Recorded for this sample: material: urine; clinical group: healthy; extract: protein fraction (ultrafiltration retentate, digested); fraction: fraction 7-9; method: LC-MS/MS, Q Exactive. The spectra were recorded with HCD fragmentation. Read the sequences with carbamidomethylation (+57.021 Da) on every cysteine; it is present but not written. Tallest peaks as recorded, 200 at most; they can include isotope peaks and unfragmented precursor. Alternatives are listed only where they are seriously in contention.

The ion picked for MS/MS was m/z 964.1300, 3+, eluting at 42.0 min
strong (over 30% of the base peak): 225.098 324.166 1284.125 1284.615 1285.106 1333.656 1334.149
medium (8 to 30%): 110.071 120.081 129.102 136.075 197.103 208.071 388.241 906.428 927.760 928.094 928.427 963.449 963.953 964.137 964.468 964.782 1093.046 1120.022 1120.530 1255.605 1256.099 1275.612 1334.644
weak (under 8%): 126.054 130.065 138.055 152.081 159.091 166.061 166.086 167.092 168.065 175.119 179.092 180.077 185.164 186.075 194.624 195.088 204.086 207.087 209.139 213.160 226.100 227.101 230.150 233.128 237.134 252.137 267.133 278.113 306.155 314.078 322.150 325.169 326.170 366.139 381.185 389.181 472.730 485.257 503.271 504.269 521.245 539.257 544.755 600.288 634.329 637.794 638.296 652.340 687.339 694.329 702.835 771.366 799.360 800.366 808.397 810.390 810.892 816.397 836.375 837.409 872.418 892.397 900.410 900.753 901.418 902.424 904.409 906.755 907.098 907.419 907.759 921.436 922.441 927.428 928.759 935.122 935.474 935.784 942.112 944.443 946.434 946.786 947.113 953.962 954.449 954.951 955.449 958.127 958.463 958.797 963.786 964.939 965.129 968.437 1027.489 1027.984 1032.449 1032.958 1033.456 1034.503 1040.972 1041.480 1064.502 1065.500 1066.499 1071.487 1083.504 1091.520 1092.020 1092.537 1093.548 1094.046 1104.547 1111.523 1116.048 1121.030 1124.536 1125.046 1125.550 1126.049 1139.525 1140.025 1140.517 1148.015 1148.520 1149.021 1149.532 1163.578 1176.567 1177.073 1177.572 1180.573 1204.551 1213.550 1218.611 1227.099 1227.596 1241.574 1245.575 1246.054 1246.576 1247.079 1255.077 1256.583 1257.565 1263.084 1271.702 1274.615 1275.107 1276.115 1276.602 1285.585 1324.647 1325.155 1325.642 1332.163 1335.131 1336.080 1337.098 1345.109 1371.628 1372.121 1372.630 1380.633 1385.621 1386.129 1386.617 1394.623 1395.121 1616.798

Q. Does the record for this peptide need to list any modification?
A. No.

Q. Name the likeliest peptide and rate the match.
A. SHVGGTLGQFYQEVLWGSPAASDDGRR
Reliability: 99%

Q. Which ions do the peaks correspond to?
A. 175.12 = y1 | 388.24 = y3 | 194.62 = y3(2+) | 503.27 = y4 | 252.14 = y4(2+) | 944.44 = y9 | 472.73 = y9(2+) | 544.76 = y11(2+) | 637.79 = y12(2+) | 694.33 = y13(2+) | 808.40 = y15(2+) | 872.42 = y16(2+) | 953.96 = y17(2+) | 1027.49 = y18(2+) | 1091.52 = y19(2+) | 1120.02 = y20(2+) | 1176.57 = y21(2+) | 1227.10 = y22(2+) | 1255.61 = y23(2+) | 1284.13 = y24(2+) | 1333.66 = y25(2+) | 935.12 = y26(3+) | 225.10 = b2 | 324.17 = b3 | 381.19 = b4 | 539.26 = b6 | 652.34 = b7 | 837.41 = b9 | 1275.61 = b12 | 702.84 = b13(2+) | 1616.80 = b15 | 485.26 = y4-H2O | 600.29 = y5-H2O | 927.43 = y9-NH3 | 1071.49 = y11-NH3 | 1256.58 = y12-H2O | 1257.57 = y12-NH3 | 1111.52 = y20-NH3(2+) | 1275.11 = y24-H2O(2+) | 1324.65 = y25-H2O(2+) | 207.09 = b2-H2O | 306.16 = b3-H2O | 521.25 = b6-H2O | 634.33 = b7-H2O | 197.10 = a2 | 958.13 = precursor-H2O(3+) | 964.14 = precursor(3+) | 185.16 = int VL-CO | 209.14 = int HV-CO | 213.16 = int VL | 237.13 = int HV | 110.07 = imm(H) | 120.08 = imm(F) | 136.08 = imm(Y) | 159.09 = imm(W) | 226.10 = b2 13C | 227.10 = b2 13C2 | 325.17 = b3 13C | 326.17 = b3 13C2 | 504.27 = y4 13C | 638.30 = y12(2+) 13C | 958.46 = precursor-H2O(3+) 13C | 958.80 = precursor-H2O(3+) 13C2 | 964.47 = precursor(3+) 13C | 1027.98 = y18(2+) 13C | 1092.02 = y19(2+) 13C | 1120.53 = y20(2+) 13C | 1121.03 = y20(2+) 13C2 | 1177.07 = y21(2+) 13C | 1177.57 = y21(2+) 13C2 | 1227.60 = y22(2+) 13C | 1256.10 = y23(2+) 13C | 1325.16 = y25-H2O(2+) 13C | 1334.15 = y25(2+) 13C | 1334.64 = y25(2+) 13C2